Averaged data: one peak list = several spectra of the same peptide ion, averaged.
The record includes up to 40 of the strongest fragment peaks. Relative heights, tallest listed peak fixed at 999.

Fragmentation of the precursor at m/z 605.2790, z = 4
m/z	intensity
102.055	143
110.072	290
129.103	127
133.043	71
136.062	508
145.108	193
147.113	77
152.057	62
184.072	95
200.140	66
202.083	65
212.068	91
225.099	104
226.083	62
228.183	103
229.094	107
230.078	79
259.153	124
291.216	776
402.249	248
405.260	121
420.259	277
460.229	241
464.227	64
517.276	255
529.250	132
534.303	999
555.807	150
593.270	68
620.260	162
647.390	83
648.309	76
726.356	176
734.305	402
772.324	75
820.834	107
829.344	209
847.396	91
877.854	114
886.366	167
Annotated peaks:
- 291.216: y1+ +K[+144.1021]
- 420.259: y2+ +E
- 534.303: y3+ +N
- 647.390: y4+ +I
- 259.153: b1+ +[+144.1021]-N
- 460.229: b3+ +SN
- 620.260: b4+ +C[+57.0215]
- 734.305: b5+ +N
- 847.396: b6+ +I
- 772.324: b12++
- 829.344: b13++ +N
- 886.366: b14++ +N
- 402.249: y2-H2O+
- 517.276: y3-NH3+
- 820.834: b13-NH3++
- 877.854: b14-NH3++
- 184.072: int SN-H2O
- 202.083: int SN
- 225.099: int HS
- 229.094: int NN
- 230.078: int ND
- 102.055: imm E
- 110.072: imm H
- 133.043: imm C(cam)
- 145.108: cleaved tag
Possible sequences:
1. [+144.1021]-NSNC[+57.0215]NIENDHSNNNINEK[+144.1021]	99%
Modifications: an iTRAQ 4-plex tag on the N-terminus, carbamidomethylation on C4 and an iTRAQ 4-plex tag on K18
Molecular formula: C89[13C]6H152N32[15N]2O38S
Monoisotopic mass: 2417.0869 Da
Matched intensity: 74%
Cleavages seen: 11 of 17
Residues whose order the peaks leave open: S2-N3, E7-N12

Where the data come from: Sample species: Plasmodium falciparum. Fragmentation type: HCD.